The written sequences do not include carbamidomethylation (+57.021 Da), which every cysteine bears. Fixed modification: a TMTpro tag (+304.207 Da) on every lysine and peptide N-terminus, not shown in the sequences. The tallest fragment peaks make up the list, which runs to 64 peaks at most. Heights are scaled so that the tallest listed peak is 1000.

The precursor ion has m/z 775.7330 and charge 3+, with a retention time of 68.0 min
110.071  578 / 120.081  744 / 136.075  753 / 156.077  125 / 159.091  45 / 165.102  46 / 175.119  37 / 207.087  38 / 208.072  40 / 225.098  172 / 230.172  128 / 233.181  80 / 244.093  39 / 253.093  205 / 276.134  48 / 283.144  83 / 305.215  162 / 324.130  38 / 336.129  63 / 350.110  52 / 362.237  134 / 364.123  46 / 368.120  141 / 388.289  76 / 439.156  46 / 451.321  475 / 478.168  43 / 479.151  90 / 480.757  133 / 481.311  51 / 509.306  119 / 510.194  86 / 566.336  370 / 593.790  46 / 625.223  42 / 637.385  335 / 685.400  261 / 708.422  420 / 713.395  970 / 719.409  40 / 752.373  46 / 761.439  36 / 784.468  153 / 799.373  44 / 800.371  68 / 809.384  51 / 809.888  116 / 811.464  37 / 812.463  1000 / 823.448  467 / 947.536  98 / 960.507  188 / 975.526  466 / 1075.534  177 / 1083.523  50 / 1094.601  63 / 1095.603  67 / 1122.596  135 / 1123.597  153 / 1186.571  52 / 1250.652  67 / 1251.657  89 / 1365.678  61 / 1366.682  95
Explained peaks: {"Imm-H": 110.07, "Imm-F": 120.08, "Imm-Y": 136.08, "int. N[+0.9840]H-CO": 225.10, "int. QN[+0.9840]": 244.09, "int. N[+0.9840]H": 253.09, "int. FQ": 276.13, "intact tag": 305.22, "int. HDA": 324.13, "b1": 362.24, "int. N[+0.9840]HD": 368.12, "int. N[+0.9840]HDA": 439.16, "y1": 451.32, "y6++": 480.76, "a2": 481.31, "b2": 509.31, "y8-NH3++": 593.79, "y3": 637.39, "a4": 685.40, "y4": 708.42, "b4": 713.40, "a5": 784.47, "b11++": 809.38, "b5": 812.46, "y5": 823.45, "a6": 947.54, "y6": 960.51, "b6": 975.53, "y7": 1075.53, "a7": 1094.60, "a7 M+1": 1095.60, "b7": 1122.60, "b7 M+1": 1123.60, "y8-NH3": 1186.57, "b8": 1250.65, "b8 M+1": 1251.66, "b9": 1365.68, "b9 M+1": 1366.68}
Suggested sequence: GFGFVYFQN[+0.9840]HDAADK [almost certain]
Modifications: deamidation on N9; Calculated monoisotopic mass: 2324.1723 Da; Error: +2.1 ppm; Share of listed intensity explained: 83%; Cleavages seen: 12 of 14; From protein: Heterogeneous nuclear ribonucleoprotein A0 (HNRNPA0, Q13151); Protein positions: 140-154; Order taken from the database: G3-F4, A13-D14

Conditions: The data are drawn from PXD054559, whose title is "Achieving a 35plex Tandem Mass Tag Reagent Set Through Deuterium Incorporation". The sample is from Homo sapiens. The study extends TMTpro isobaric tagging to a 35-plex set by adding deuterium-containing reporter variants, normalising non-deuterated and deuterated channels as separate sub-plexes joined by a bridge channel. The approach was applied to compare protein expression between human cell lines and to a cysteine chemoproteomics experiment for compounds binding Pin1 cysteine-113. Enzymatic digestion was performed using trypsin. Ion dissociation was performed by HCD.